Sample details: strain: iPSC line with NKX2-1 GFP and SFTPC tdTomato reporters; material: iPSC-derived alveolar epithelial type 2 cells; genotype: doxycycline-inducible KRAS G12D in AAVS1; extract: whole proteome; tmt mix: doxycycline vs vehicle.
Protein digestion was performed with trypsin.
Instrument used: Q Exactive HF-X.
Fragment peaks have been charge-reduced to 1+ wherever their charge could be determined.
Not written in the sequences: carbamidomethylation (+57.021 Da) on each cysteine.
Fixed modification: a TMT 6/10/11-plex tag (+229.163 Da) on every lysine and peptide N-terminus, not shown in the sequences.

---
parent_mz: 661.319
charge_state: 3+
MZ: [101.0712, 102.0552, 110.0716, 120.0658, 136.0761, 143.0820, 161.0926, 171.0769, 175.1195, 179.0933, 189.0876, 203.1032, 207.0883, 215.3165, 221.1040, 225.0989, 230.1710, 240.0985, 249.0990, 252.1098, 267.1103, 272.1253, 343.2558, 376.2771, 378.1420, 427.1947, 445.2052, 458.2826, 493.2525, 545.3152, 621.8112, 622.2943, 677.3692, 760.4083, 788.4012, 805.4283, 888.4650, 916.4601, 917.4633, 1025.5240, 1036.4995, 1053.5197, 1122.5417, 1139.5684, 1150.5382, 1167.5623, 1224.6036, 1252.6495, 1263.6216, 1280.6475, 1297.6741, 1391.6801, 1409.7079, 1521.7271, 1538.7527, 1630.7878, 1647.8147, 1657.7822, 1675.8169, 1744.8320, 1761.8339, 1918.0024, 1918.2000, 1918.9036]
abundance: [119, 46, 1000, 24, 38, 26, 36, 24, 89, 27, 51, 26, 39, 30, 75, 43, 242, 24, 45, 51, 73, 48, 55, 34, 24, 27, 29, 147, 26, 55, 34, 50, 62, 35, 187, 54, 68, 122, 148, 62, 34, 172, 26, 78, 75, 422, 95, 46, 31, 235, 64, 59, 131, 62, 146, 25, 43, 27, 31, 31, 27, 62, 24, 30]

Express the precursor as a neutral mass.
1980.935 Da; that is (m/z − 1.00728) times 3.

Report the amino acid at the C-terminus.
Threonine, T.

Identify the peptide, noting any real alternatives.
LDSDQQHNLQEHSTT
Probability correct: 99%

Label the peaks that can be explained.
120.0658  y1
445.2052  y4
343.2558  b1
458.2826  b2
545.3152  b3
788.4012  b5
916.4601  b6
1053.5197  b7
1167.5623  b8
1280.6475  b9
1761.8339  b13
102.0552  y1-H2O
203.1032  y2-H2O
427.1947  y4-H2O
1036.4995  b7-NH3
1150.5382  b8-NH3
1263.6216  b9-NH3
1391.6801  b10-NH3
1657.7822  b12-NH3
760.4083  a5
888.4650  a6
1025.5240  a7
1139.5684  a8
1252.6495  a9
161.0926  int. ST-CO
171.0769  int. ST-H2O
189.0876  int. ST
207.0883  int. HS-H2O
225.0989  int. HS
249.0990  int. EH-H2O
252.1098  int. HN
267.1103  int. EH
493.2525  int. QHNL
101.0712  Q immonium
110.0716  H immonium
230.1710  whole tag

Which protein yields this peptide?
Lysine-specific demethylase 9 (RSBN1, Q5VWQ0), residues 786 to 800.